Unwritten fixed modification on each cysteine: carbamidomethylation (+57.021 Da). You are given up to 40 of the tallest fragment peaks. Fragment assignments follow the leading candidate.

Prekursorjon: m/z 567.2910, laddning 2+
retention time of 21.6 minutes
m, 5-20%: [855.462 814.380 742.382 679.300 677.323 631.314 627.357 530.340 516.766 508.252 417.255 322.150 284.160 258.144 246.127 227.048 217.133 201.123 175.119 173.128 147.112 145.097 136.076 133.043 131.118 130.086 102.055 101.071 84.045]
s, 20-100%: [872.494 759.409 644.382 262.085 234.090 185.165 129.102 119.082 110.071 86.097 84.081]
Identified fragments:
86.097  imm(L/I)
262.085  b(2)
872.494  y(7)
759.409  y(6)
129.102  y(1)-H2O
644.382  y(5)
84.081  imm(K-NH3)
234.090  a(2)
516.766  y(8)++
147.112  y(1)
130.086  y(1)-NH3
530.340  y(4)
417.255  y(3)
508.252  y(8)-NH3++
855.462  y(7)-NH3
133.043  imm(C(cam))
742.382  y(6)-NH3
627.357  y(5)-NH3
Candidates:
1. TCLDNLNRK [99%]
Formula: C45H80N16O16S | Intensity explained: 60% | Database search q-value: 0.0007 | Order not shown by the fragments: N7-R8

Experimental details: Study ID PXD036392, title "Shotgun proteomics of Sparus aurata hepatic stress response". The sample comes from Sparus aurata. The proteins underwent trypsin digestion. The experiment used Q Exactive as its mass spectrometer.